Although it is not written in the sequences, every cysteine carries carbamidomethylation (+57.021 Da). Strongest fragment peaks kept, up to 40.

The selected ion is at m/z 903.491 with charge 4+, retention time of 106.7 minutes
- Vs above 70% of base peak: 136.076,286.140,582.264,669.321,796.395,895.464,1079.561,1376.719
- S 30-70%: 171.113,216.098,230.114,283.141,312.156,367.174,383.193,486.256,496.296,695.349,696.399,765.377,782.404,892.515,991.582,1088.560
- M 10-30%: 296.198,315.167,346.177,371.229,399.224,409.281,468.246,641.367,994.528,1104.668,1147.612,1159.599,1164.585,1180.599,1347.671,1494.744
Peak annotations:
mz,ion
136.076,Y immonium
171.113,b2
216.098,int(NT)
230.114,y2
283.141,int(PAN)
286.140,b3
296.198,int(PVV)
312.156,int(PVD)
367.174,y3
371.229,a4
383.193,int(PVDA)
399.224,b4
409.281,int(IPVV)
468.246,b5-H2O
486.256,b5
582.264,y5
695.349,y6
696.399,b7
796.395,y7
892.515,b9
895.464,y8
991.582,b10
994.528,y9
1079.561,y21^2+
1104.668,b11
1180.599,y11
1376.719,y13
Proposed sequence: VADLSPIPVVLYSVPANTGLDLPVDAVVTLSQHPN, 99%
PTMs: none; Elemental formula: C164H264N40O51; Calculated monoisotopic mass: 3609.9294 Da; Intensity explained: 76%; Bonds covered: 18 of 34; Source protein: 4-hydroxy-2-oxoglutarate aldolase, mitochondrial (HOGA1, Q86XE5); Protein's organism: Homo sapiens; Neutral mass: 3609.935 Da

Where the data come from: Source species: Homo sapiens. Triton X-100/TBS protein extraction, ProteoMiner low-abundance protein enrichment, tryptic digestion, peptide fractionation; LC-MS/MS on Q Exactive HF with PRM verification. The sample: material: kidney tissue; method: LC-MS/MS, Q Exactive HF. The method of fragmentation was HCD.